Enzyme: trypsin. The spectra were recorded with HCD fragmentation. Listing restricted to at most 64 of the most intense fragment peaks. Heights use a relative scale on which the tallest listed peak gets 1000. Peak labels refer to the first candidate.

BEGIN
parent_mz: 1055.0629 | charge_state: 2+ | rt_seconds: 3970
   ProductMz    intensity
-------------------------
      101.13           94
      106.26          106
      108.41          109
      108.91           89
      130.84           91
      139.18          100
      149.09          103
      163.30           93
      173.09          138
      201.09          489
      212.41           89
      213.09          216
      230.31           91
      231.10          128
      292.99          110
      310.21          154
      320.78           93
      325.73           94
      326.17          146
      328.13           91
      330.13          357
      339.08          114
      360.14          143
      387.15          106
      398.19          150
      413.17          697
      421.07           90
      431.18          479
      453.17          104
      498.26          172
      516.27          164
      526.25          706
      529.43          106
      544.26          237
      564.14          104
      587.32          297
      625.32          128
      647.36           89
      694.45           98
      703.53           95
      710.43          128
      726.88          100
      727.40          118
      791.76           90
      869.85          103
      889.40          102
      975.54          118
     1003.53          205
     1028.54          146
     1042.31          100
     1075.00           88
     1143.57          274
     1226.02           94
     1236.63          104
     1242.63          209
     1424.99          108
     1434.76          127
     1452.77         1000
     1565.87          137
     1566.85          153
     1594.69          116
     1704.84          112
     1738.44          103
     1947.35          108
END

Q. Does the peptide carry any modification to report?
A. Yes. Present: deamidation on Q3.

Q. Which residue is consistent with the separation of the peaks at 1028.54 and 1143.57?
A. The two peaks differ by 115.03; this matches aspartate (D), residue mass 115.03.

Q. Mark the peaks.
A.
- 587.32: y5
- 1028.54: y9
- 1143.57: y10 +D
- 1242.63: y11 +V
- 1452.77: y13 +PL
- 726.88: y13 2+
- 1565.87: y14 +L
- 201.09: b2 +AE
- 330.13: b3 +Q[Deamidated]
- 431.18: b4 +T
- 544.26: b5 +I
- 1434.76: y13-H2O
- 413.17: b4-H2O
- 526.25: b5-H2O
- 173.09: a2
- 213.09: int Q[Deamidated]T-H2O
- 231.10: int Q[Deamidated]T
- 310.21: int PLV
- 360.14: int EQ[Deamidated]T
- 625.32: int PLVDEA

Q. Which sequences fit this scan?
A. AEQ[Deamidated]TILPLVDEALQHTTTK
P(correct): 99%